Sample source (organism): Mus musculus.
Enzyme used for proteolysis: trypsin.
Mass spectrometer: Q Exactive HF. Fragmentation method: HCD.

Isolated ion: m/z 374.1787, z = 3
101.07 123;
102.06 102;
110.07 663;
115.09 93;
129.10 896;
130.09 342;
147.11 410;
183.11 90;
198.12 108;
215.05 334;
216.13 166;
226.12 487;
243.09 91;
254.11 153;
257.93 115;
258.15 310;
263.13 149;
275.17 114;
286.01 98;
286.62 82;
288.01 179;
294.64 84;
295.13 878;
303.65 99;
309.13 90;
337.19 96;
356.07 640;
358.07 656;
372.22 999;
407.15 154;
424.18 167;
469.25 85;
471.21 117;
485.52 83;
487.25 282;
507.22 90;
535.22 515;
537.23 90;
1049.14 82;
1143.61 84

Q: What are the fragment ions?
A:
  147.11 y1
  275.17 y2
  372.22 y3
  487.25 y4
  407.15 b3
  535.22 b4
  129.10 y1-H2O
  130.09 y1-NH3
  258.15 y2-NH3
  469.25 y4-H2O
  243.09 b2-NH3
  309.13 b5-NH3++
  507.22 a4
  101.07 immonium Q

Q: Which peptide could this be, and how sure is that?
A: CRM(+15.99)QVDPQK
Probability: 99%
Close rivals: n/a

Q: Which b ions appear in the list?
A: b3 and b4.

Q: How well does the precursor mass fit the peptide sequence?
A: Taking 374.1794 as the calculated m/z, the error equals -2.0 ppm.

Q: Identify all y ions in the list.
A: y1, y2, y3 and y4.

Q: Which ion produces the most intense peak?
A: The signal at m/z 372.22 is annotated y3: the last 3 residues (PQK), charge 1+.